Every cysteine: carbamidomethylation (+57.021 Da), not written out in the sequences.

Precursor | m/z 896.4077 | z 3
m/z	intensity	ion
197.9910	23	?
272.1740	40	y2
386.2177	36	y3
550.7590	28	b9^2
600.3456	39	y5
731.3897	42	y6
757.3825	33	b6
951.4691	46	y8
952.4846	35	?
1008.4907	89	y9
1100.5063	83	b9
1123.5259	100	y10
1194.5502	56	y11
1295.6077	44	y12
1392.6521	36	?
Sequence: RQLEETNNDYETADGGYMTLNPR (prob. 99%)
Modifications: none
Precursor mass error: +3.1 ppm
Bond coverage: 11 of 22
Protein: Low affinity immunoglobulin gamma Fc region receptor II-a (FCGR2A, P12318)
Protein's organism: Homo sapiens

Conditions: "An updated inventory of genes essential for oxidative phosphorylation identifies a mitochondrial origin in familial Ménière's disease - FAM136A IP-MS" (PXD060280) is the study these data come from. Sample origin: Homo sapiens. Digestion of the proteins employed trypsin. The instrument was Orbitrap Exploris 480, and the fragmentation method was HCD.